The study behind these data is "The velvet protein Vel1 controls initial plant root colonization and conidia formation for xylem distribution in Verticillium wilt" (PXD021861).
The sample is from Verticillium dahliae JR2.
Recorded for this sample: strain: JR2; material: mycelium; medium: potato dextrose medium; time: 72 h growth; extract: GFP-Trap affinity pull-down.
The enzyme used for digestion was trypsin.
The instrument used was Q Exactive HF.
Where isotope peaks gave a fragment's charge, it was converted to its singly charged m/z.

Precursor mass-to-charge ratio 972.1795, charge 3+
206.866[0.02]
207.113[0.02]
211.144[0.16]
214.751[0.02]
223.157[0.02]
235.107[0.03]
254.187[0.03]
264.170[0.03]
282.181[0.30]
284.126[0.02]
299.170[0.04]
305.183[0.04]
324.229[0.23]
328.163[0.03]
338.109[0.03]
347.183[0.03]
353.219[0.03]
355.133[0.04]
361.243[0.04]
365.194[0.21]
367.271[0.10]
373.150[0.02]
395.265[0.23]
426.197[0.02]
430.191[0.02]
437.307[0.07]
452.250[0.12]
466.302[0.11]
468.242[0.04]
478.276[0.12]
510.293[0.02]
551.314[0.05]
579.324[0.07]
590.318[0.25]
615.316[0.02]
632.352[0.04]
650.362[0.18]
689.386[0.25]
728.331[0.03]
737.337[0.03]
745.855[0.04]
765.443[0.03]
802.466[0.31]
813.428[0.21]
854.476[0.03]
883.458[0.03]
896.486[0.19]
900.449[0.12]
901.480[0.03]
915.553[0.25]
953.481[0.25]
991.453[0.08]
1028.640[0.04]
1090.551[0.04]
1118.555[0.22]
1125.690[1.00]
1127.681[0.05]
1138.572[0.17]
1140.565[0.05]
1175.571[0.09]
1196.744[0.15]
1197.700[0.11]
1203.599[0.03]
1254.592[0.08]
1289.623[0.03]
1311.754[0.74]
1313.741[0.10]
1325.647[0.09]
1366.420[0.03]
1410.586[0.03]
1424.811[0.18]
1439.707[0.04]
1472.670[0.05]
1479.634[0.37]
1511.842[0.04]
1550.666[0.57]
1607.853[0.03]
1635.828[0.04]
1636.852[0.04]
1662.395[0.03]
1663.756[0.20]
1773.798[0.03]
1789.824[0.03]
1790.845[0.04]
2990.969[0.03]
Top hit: NIHITAYSAFGNNSIDAPLLLVNDTIK
Match probability: 99%
Modifications: none
Precursor error: -2.4 ppm
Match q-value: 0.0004
Neutral mass: 2913.517 Da
Order taken from the database: N1-H3, A9-F10, N23-D24, T25-K27
Annotation: 207.11 -> int. AY-CO, 211.14 -> int. PL, 235.11 -> int. AY, 282.18 -> int. APL, 284.13 -> int. DAP, 324.23 -> int. PLL, 347.18 -> b3-H2O, 361.24 -> y3, 365.19 -> b3, 395.27 -> int. APLL, 430.19 -> int. NSID, 478.28 -> b4, 579.32 -> b5, 590.32 -> y5, 632.35 -> b6-H2O, 650.36 -> b6, 689.39 -> y6, 737.34 -> b14-NH3^2+, 745.86 -> b14^2+, 802.47 -> y7, 813.43 -> b7, 900.45 -> b8, 915.55 -> y8, 953.48 -> b9-H2O, 1028.64 -> y9, 1118.56 -> b10, 1125.69 -> y10, 1175.57 -> b11, 1196.74 -> y11, 1289.62 -> b12, 1311.75 -> y12, 1424.81 -> y13, 1472.67 -> b14-H2O, 1511.84 -> y14, 1789.82 -> b17